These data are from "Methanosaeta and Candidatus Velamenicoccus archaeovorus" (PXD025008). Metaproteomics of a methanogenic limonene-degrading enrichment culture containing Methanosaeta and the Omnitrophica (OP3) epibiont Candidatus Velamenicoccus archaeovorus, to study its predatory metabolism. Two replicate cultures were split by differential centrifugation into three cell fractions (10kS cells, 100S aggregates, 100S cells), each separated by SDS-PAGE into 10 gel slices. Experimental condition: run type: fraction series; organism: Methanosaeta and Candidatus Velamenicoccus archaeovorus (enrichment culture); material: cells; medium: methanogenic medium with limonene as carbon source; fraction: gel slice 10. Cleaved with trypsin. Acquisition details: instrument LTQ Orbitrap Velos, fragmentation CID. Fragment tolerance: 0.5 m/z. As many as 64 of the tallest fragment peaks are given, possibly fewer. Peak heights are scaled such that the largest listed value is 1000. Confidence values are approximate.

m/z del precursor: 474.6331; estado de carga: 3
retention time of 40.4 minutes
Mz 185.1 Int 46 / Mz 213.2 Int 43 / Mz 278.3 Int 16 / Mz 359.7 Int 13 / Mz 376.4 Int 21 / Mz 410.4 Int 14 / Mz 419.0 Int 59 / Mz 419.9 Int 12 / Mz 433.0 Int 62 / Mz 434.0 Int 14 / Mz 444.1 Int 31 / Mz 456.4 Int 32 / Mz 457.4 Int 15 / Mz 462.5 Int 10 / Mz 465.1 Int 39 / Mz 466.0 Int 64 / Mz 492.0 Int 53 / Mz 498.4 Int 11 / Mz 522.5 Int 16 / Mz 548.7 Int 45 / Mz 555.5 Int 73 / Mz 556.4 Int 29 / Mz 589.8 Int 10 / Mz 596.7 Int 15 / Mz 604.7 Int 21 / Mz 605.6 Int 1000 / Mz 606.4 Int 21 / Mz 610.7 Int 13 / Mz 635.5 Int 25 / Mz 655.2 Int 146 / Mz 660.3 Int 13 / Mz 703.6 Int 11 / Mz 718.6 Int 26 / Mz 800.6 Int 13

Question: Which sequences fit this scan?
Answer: IVNLAVGEKPILR
Match confidence: 0.99
Also possible: nothing close

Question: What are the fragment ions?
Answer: y8 2+ = 456.4 | y9 2+ = 492.0 | y10 2+ = 548.7 | y11 2+ = 605.6 | y12 2+ = 655.2 | b2 = 213.2 | a2 = 185.1

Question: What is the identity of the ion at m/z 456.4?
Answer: The ion y8 2+ accounts for m/z 456.4: the last 8 residues (VGEKPILR), charge 2+.

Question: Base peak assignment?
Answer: Peak at m/z 605.6, assigned y11 2+: the last 11 residues (NLAVGEKPILR), charge 2+.

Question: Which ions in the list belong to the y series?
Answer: y8, y9, y10, y11 and y12.

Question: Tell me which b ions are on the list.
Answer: b2.